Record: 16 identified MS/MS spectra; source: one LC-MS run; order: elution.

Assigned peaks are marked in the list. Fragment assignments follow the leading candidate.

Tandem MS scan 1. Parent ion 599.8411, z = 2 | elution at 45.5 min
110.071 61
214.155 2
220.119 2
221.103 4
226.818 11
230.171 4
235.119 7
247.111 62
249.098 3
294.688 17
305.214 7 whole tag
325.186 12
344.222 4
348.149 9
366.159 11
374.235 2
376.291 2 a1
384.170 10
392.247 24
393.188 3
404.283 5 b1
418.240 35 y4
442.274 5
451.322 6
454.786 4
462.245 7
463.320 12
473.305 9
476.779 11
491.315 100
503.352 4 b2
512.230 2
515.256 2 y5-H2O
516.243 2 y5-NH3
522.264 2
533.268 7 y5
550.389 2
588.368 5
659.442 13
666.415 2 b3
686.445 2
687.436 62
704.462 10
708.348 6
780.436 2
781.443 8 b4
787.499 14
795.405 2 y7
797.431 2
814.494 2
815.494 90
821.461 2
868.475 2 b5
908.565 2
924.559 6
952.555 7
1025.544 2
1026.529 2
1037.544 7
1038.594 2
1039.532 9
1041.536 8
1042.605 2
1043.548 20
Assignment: (+304.21)-VVYDSVGR
Match probability: 90%
Formula: C47[13C]7H88N12[15N]2O16
Monoisotopic mass: 1197.6678 Da
Intensity explained: 10%

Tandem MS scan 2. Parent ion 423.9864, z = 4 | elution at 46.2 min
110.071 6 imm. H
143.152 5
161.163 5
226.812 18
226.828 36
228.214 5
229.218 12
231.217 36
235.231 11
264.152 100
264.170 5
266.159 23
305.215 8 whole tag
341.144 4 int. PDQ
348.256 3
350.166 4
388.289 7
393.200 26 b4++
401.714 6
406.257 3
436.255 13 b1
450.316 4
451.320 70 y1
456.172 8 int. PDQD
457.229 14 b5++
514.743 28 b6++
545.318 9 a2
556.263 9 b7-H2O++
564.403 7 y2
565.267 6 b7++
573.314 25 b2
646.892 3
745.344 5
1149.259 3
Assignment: (+304.21)-MHPDQDTLK(+304.21)
Match probability: 99%
Formula: C61[13C]14H123N15[15N]4O22S
Monoisotopic mass: 1691.9162 Da
Intensity explained: 44%

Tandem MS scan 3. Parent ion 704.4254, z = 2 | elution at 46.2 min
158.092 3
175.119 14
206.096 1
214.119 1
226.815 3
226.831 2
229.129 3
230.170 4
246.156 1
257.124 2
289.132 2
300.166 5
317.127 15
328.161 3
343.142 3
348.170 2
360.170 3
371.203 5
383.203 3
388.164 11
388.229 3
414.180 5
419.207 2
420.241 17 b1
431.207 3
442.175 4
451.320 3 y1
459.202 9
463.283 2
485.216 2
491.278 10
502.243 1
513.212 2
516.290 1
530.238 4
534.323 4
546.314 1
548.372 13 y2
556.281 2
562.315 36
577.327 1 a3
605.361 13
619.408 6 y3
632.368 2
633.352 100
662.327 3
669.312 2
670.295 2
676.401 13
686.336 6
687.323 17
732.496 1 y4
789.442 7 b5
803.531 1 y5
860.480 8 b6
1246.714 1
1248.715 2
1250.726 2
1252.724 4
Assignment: (+304.21)-DNAAIAPK(+304.21)
Match probability: 90%
Formula: C50[13C]14H108N12[15N]4O18
Monoisotopic mass: 1406.8379 Da
Intensity explained: 14%

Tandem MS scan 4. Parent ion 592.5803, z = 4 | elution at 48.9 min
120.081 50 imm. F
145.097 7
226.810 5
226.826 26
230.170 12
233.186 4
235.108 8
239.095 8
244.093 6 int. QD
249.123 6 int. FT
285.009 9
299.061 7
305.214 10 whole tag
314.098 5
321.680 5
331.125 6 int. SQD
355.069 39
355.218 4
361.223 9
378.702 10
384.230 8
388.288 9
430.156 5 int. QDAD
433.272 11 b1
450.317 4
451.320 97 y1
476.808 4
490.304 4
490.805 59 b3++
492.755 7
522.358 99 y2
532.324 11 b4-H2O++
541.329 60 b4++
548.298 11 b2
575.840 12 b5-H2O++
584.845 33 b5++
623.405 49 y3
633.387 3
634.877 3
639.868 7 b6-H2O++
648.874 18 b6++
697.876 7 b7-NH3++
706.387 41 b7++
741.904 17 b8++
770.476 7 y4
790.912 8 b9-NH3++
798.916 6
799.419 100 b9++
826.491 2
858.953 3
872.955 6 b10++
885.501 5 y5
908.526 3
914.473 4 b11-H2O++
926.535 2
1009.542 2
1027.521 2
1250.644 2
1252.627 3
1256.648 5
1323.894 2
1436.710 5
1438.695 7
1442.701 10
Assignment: (+304.21)-QDK(+304.21)TSQDADFTAK(+304.21)
Match probability: 99%
Formula: C84[13C]21H170N20[15N]6O34
Monoisotopic mass: 2366.2899 Da
Intensity explained: 74%

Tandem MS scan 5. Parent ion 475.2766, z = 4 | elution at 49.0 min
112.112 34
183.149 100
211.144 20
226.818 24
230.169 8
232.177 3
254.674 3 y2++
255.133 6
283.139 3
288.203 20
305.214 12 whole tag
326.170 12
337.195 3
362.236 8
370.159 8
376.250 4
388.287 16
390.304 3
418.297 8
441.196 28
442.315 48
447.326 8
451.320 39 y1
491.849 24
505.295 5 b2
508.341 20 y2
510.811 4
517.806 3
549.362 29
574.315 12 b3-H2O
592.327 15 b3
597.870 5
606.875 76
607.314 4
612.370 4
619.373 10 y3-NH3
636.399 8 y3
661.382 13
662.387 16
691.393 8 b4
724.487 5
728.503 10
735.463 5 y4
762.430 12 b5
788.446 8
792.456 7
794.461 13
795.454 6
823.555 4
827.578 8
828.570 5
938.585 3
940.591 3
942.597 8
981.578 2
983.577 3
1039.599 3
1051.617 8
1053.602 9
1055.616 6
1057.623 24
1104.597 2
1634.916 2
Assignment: (+304.21)-EASVATATQVQGK(+304.21)
Match probability: 98%
Formula: C69[13C]14H142N18[15N]4O27
Monoisotopic mass: 1897.0766 Da
Intensity explained: 18%

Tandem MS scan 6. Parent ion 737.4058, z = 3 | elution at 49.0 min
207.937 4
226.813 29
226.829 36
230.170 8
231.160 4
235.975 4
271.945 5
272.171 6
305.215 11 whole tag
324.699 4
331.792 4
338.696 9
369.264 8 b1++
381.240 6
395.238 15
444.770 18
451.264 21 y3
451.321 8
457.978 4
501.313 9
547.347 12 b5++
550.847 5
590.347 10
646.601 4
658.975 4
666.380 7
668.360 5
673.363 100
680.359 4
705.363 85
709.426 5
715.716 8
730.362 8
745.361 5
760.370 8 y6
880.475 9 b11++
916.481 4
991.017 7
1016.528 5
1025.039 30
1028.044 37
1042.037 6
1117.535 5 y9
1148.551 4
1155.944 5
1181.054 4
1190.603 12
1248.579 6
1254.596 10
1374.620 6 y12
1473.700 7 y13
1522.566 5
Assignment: (+304.21)-K(+304.21)VGAEVEEGHDYIR
Match probability: 90%
Formula: C85[13C]14H158N22[15N]4O30
Monoisotopic mass: 2209.1988 Da
Intensity explained: 14%

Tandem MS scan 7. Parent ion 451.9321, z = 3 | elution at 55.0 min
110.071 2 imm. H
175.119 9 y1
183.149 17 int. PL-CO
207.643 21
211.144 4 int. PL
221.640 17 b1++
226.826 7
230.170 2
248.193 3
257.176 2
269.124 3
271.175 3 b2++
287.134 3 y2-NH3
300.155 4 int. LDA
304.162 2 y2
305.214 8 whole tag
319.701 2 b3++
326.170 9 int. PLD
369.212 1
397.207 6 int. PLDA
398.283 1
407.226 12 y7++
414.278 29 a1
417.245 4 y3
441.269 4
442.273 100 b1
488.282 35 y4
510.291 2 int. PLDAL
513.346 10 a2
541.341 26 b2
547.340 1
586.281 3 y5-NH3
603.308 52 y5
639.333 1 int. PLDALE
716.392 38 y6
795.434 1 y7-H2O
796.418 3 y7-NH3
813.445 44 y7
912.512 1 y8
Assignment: (+304.21)-HVPLDALER
Match probability: 99%
Formula: C54[13C]7H101N15[15N]2O17
Monoisotopic mass: 1352.7737 Da
Intensity explained: 91%

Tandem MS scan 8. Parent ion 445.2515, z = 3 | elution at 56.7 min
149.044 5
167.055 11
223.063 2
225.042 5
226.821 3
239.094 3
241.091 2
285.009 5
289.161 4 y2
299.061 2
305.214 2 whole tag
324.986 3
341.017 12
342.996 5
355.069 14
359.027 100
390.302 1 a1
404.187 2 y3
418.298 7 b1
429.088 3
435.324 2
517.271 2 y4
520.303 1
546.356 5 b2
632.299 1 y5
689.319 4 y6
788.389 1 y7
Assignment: (+304.21)-LQVGDLDNR
Match probability: 90%
Formula: C50[13C]7H97N15[15N]2O19
Monoisotopic mass: 1332.7322 Da
Intensity explained: 14%

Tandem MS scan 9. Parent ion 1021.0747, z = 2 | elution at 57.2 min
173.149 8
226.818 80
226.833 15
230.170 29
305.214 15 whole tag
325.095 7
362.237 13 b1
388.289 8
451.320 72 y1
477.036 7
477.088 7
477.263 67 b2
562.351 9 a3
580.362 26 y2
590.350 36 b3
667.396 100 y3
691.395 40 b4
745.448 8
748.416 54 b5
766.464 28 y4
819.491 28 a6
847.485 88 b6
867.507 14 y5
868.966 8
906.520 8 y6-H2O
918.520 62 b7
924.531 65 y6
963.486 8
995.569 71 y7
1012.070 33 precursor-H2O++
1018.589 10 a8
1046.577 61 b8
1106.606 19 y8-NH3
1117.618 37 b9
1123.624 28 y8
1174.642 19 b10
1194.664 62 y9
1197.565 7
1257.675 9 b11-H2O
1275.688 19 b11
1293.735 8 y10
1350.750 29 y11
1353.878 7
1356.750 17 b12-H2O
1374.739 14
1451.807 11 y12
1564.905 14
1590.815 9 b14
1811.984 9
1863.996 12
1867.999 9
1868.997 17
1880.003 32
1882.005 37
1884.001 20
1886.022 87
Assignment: (+304.21)-GDLTGVAQAGTVSEK(+304.21)
Match probability: 99%
Formula: C75[13C]14H151N19[15N]4O30
Monoisotopic mass: 2040.1348 Da
Intensity explained: 72%

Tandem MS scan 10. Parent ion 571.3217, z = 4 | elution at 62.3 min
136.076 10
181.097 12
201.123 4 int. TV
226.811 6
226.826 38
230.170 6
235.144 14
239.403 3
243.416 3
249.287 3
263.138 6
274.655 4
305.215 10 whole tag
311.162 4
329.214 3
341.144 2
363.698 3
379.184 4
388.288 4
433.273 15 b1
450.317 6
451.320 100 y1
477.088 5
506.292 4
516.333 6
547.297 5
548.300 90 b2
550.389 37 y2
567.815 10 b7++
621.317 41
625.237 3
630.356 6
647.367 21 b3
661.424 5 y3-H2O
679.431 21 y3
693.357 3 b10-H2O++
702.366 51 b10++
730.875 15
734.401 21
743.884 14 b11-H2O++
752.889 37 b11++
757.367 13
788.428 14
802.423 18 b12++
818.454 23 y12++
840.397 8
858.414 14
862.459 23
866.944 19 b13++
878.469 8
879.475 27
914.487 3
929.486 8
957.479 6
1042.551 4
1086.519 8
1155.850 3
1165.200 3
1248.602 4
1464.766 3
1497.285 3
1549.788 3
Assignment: (+304.21)-QDVPSFRPGDTVEVK(+304.21)
Match probability: 99%
Formula: C89[13C]14H166N22[15N]4O31
Monoisotopic mass: 2281.2563 Da
Intensity explained: 55%

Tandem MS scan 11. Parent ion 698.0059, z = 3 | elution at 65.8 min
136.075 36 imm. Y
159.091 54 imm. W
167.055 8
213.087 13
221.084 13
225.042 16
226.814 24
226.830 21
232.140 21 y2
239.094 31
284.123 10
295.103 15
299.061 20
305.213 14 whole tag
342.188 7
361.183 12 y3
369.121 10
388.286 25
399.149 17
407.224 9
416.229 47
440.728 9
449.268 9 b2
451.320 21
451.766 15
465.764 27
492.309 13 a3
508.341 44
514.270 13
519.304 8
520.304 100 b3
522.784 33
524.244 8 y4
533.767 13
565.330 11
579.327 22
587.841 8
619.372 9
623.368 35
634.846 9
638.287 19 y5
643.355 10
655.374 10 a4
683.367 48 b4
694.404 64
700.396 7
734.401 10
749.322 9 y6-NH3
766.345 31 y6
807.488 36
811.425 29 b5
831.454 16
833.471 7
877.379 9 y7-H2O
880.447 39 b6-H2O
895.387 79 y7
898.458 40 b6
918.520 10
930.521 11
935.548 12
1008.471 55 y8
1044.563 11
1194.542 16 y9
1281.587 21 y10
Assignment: (+304.21)-SGAYQSWIEQNYEGR
Match probability: 99%
Formula: C86[13C]7H135N23[15N]2O30
Monoisotopic mass: 2090.9982 Da
Intensity explained: 47%

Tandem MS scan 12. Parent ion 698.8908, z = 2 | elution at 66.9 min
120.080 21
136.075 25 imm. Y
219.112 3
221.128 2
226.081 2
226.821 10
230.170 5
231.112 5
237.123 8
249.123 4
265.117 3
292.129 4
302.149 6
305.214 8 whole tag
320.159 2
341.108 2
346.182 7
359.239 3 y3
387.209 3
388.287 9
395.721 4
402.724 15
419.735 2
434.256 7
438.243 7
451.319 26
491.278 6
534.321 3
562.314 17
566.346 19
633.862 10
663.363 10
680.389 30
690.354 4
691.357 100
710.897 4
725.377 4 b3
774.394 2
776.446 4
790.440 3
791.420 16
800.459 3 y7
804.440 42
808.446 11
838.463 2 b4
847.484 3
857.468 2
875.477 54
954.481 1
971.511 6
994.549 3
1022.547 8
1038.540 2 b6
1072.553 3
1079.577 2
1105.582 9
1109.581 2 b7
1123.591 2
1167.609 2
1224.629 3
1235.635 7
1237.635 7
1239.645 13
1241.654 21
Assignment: (+304.21)-YEQLAEAIR
Match probability: 90%
Formula: C56[13C]7H102N14[15N]2O19
Monoisotopic mass: 1395.7683 Da
Intensity explained: 8%
Likely also present: (+304.21)-EGAELAFTYQNDK(+304.21) (3+), giving y1 451.319, b2 491.278, b3 562.314, y2 566.346, y3 680.389, b4 691.357, b5 804.440, y4 808.446, b6 875.477, y5 971.511, b7 1022.547, y6 1072.553, b8 1123.591

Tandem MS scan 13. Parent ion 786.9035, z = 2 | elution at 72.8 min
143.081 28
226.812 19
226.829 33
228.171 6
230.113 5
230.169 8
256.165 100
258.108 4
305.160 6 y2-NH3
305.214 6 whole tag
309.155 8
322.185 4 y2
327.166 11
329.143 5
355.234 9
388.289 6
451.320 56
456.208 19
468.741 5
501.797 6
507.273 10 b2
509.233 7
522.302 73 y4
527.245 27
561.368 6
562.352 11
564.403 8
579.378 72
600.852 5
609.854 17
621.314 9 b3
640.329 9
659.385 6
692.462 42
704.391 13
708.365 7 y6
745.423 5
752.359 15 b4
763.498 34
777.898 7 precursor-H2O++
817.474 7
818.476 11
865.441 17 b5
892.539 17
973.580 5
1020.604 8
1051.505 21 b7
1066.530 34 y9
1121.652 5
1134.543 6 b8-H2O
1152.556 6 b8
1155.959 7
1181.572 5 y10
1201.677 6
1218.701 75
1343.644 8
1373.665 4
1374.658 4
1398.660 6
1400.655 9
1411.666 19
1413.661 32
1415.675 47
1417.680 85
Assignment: (+304.21)-SDNMIADTVFR
Match probability: 99%
Formula: C61[13C]7H110N16[15N]2O22S
Monoisotopic mass: 1571.7938 Da
Intensity explained: 19%

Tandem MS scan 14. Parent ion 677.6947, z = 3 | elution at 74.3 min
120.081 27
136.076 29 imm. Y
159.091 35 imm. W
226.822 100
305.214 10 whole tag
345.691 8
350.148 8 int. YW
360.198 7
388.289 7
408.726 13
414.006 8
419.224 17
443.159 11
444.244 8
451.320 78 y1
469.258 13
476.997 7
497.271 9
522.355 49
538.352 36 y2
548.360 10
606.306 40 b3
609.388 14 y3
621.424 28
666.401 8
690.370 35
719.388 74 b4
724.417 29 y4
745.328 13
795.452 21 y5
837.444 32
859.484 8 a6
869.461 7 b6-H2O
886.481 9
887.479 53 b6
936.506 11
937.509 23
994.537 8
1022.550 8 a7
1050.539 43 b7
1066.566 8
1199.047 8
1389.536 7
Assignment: (+304.21)-EGDLPAYWADASK(+304.21)
Match probability: 99%
Formula: C80[13C]14H141N17[15N]4O28
Monoisotopic mass: 2030.0606 Da
Intensity explained: 50%
Likely also present: (+304.21)-AAGADFVGADDLVAK(+304.21) (3+), giving y2 522.355, y3 621.424, b5 690.370, b6 837.444, b7 936.506

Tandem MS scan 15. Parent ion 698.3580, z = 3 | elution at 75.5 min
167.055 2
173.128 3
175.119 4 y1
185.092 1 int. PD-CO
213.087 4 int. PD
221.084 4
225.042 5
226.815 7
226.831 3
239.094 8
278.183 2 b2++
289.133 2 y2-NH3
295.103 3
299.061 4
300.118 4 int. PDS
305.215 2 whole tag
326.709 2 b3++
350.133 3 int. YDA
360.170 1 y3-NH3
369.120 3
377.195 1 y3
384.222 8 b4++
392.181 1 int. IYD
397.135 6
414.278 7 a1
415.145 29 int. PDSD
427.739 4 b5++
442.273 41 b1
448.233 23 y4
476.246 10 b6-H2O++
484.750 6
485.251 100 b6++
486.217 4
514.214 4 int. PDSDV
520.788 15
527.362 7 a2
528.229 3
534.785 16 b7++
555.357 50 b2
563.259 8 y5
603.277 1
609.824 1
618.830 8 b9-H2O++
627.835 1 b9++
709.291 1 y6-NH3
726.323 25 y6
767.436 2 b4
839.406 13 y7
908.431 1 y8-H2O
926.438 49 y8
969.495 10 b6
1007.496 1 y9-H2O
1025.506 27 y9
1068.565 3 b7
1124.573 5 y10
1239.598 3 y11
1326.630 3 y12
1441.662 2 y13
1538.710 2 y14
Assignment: (+304.21)-HLPDSDVVSIYDAAMR
Match probability: 99%
Formula: C85[13C]7H146N22[15N]2O29S
Monoisotopic mass: 2092.0584 Da
Intensity explained: 86%

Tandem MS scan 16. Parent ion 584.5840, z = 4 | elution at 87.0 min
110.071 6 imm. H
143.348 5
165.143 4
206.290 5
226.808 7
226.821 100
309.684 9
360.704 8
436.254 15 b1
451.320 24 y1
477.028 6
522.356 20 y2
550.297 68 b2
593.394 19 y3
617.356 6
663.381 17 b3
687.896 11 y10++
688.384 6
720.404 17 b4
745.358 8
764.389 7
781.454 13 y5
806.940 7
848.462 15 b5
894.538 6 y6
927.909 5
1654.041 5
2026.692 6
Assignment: (+304.21)-MNIGQILETHLGMAAK(+304.21)
Match probability: 99%
Formula: C90[13C]14H177N23[15N]4O28S2
Monoisotopic mass: 2334.3049 Da
Intensity explained: 54%

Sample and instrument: Protease used: trypsin. The mass spectrometer used for acquisition was Orbitrap Fusion Lumos.